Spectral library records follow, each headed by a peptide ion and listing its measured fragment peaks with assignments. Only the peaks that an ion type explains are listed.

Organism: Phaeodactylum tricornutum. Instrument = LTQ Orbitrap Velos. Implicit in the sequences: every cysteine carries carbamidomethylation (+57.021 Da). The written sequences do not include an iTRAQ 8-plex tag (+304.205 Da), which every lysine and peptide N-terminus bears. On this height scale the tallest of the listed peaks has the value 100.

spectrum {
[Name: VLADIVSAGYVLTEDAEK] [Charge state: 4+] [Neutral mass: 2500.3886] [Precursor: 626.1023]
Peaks
    102.054 5 "imm(E)"
    136.075 25 "imm(Y)"
    159.076 5 "internal-SA"
    187.071 5 "internal-AD"
    187.107 2 "internal-VS"
    193.097 6 "internal-GY-CO"
    203.103 5 "internal-TE-CO"
    215.138 4 "internal-LT"
    216.097 6 "internal-SAG"
    221.092 7 "internal-GY"
    231.097 4 "internal-TE"
    292.129 6 "internal-AGY"
    300.155 8 "internal-LAD"
    315.168 2 "internal-VSAG"
    320.160 7 "internal-GYV"
    346.124 6 "internal-TED"
    379.160 8 "internal-SAGY"
    404.279 23 "b1"
    451.315 34 "y1"
    459.208 3 "internal-LTED"
    517.362 15 "b2"
    562.348 5 "y2-H2O"
    580.357 25 "y2"
    588.397 8 "b3"
    651.394 20 "y3"
    703.426 100 "b4"
    766.421 25 "y4"
    816.510 57 "b5"
    877.454 4 "y5-H2O"
    895.464 16 "y5"
    915.578 11 "b6"
    984.602 8 "b7-H2O"
    996.512 27 "y6"
    1091.590 4 "y7-H2O"
    1109.594 20 "y7"
    1130.668 14 "b9"
    1208.667 7 "y8"
    1293.725 4 "b10"
}
Confidence: near certain

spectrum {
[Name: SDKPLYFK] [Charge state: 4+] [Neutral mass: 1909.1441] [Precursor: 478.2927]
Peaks
    136.076 36 "imm(Y)"
    183.149 11 "internal-PL-CO"
    211.144 5 "internal-PL"
    299.695 4 "y2^2"
    305.215 4 "whole tag"
    451.315 32 "y1"
    461.278 2 "b3-H2O^2"
    470.287 100 "b3^2"
    507.269 13 "b2"
    518.813 3 "b4^2"
    575.355 38 "b5^2"
    598.384 28 "y2"
    643.443 2 "internal-KPL"
    656.887 7 "b6^2"
    761.448 16 "y3"
    874.535 2 "y4"
}
Confidence: near certain

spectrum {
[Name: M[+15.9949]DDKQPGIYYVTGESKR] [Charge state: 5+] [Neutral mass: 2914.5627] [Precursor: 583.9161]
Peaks
    136.076 85 "imm(Y)"
    155.082 25 "internal-PG"
    268.166 24 "internal-PGI"
    299.139 21 "internal-YY-CO"
    305.215 9 "whole tag"
    327.135 10 "internal-YY"
    431.227 7 "internal-PGIY"
    440.759 14 "y5^2"
    452.245 11 "b1"
    491.284 57 "y6^2"
    540.818 83 "y7^2"
    557.802 48 "b4^2"
    621.831 100 "b5^2"
    622.353 75 "y8^2"
    682.302 12 "b3"
    698.868 52 "b7^2"
    703.882 90 "y9^2"
    755.409 35 "b8^2"
    760.424 13 "y10^2"
    788.935 19 "y11^2"
    836.945 16 "b9^2"
    837.462 59 "y12^2"
    964.535 8 "y6-NH3"
    981.561 15 "y6"
    1080.620 9 "y7"
}
Confidence: near certain

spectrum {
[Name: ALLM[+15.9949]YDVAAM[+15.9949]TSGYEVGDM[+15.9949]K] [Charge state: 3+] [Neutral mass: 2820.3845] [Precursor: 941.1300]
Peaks
    136.076 10 "imm(Y)"
    219.079 5 "internal-AM[+15.9949]"
    231.080 7 "internal-M[+15.9949]T-H2O"
    249.090 9 "internal-M[+15.9949]T"
    290.118 5 "internal-AAM[+15.9949]"
    293.114 8 "internal-YE"
    320.127 5 "internal-AM[+15.9949]T"
    376.244 9 "b1"
    426.133 5 "internal-M[+15.9949]YD"
    435.239 7 "y5^2"
    437.167 6 "internal-SGYE"
    451.315 17 "y1"
    489.332 9 "b2"
    534.354 5 "y2-CH4SO"
    598.352 20 "y2"
    602.414 19 "b3"
    706.403 19 "y4-CH4SO"
    713.378 16 "y3"
    749.451 19 "b4"
    770.399 100 "y4"
    805.471 9 "y5-CH4SO"
    869.469 57 "y5"
    912.514 8 "b5"
    934.514 8 "y6-CH4SO"
    980.504 7 "y6-H2O"
    998.510 38 "y6"
    1027.542 44 "b6"
    1126.609 48 "b7"
    1154.607 7 "y8-CH4SO"
    1161.573 14 "y7"
    1197.647 66 "b8"
    1218.597 43 "y8"
    1241.628 7 "y9-CH4SO"
    1268.685 58 "b9"
    1305.626 30 "y9"
    1406.681 19 "y10"
    1415.725 19 "b10"
    1516.770 7 "b11"
    1553.702 6 "y11"
}
Confidence: near certain

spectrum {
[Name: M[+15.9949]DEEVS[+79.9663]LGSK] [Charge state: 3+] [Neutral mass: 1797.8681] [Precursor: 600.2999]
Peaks
    102.055 4 "imm(E)"
    289.186 4 "y3-H2O^2"
    389.242 12 "y5-H3PO4^2"
    438.774 9 "y6-H3PO4^2"
    451.315 35 "y1"
    452.247 15 "b1"
    538.349 39 "y2"
    567.269 8 "b2"
    567.637 79 "precursor-H3PO4^3"
    577.361 13 "y3-H2O"
    595.370 100 "y3"
    696.316 22 "b3"
    777.471 6 "y5-H3PO4"
    825.359 43 "b4"
    924.428 12 "b5"
    993.449 43 "b6-H3PO4"
    1106.526 4 "b7-H3PO4"
}
Confidence: near certain